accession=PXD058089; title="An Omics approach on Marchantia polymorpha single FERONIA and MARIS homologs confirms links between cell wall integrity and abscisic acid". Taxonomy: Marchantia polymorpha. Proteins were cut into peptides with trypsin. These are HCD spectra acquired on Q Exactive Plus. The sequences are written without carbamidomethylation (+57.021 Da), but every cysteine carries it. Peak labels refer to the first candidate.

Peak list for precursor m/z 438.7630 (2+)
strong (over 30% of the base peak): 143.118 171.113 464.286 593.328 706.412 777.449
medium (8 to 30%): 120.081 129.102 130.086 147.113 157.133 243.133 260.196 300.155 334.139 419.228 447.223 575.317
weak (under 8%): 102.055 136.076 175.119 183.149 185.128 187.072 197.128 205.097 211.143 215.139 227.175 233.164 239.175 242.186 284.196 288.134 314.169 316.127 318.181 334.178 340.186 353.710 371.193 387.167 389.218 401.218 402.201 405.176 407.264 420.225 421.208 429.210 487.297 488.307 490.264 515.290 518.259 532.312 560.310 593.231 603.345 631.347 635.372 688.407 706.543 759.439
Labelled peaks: imm. E = 102.06; imm. F = 120.08; y1-H2O = 129.10; y1-NH3 = 130.09; a2 = 143.12; y1 = 147.11; AL-CO internal = 157.13; b2 = 171.11; AL internal = 185.13; EG internal = 187.07; GF internal = 205.10; LE-CO internal = 215.14; y2-H2O = 242.19; LE internal = 243.13; y2 = 260.20; b3 = 284.20; LEG internal = 300.16; ALE internal = 314.17; EGF-H2O internal = 316.13; GFL internal = 318.18; EGF internal = 334.14; y6 2+ = 353.71; ALEG internal = 371.19; y3 = 407.26; LEGF internal = 447.22; y4 = 464.29; y5-H2O = 575.32; y5 = 593.33; y6-H2O = 688.41; y6 = 706.41; y7-H2O = 759.44; y7 = 777.45
Peptide: VALEGFLK [99%]
Modifications: none; Chemical formula: C42H69N9O11; Calculated mass: 875.5117 Da; Mass error: -0.2 ppm; Bonds covered: 7 of 7; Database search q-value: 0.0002; Measured neutral mass: 875.511 Da